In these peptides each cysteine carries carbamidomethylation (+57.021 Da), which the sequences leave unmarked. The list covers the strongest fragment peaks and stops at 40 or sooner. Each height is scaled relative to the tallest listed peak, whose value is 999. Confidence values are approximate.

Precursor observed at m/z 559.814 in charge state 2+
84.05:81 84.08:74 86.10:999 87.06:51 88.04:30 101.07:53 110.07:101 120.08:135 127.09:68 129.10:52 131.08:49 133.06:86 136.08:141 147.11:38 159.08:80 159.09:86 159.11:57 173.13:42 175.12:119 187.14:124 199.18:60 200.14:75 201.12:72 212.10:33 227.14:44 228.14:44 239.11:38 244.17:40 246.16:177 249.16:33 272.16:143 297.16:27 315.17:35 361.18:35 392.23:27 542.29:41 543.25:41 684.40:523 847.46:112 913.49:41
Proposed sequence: SALYPLIGER (50%); SALYPILGER (50%)
Mass alone cannot separate the I and L versions.
Measured neutral mass: 1117.613 Da
Annotation for the leading candidate:
84.05 81 immonium E-H2O
84.08 74 none
86.10 999 immonium L/I
87.06 51 none
88.04 30 none
101.07 53 none
110.07 101 none
120.08 135 none
127.09 68 none
129.10 52 none
131.08 49 a2
133.06 86 none
136.08 141 immonium Y
147.11 38 none
159.08 80 b2
159.09 86 none
159.11 57 none
173.13 42 none
175.12 119 y1
187.14 124 none
199.18 60 none
200.14 75 none
201.12 72 none
212.10 33 none
227.14 44 none
228.14 44 none
239.11 38 none
244.17 40 a3
246.16 177 none
249.16 33 none
272.16 143 b3
297.16 27 none
315.17 35 none
361.18 35 y3
392.23 27 none
542.29 41 none
543.25 41 none
684.40 523 y6
847.46 112 y7
913.49 41 none

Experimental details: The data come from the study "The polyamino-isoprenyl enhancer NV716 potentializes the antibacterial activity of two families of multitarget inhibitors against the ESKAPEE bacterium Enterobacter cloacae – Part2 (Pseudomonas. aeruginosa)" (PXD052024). The sample is from Pseudomonas aeruginosa BWHPSA046. Sample details: strain: PAO1; material: total cell lysate; extract: streptavidin enrichment of desthiobiotin-clicked proteins. The digest was prepared with trypsin. Data were collected on Q Exactive Plus. Processing: isotope clusters collapsed and converted to charge 1; other peaks left as measured.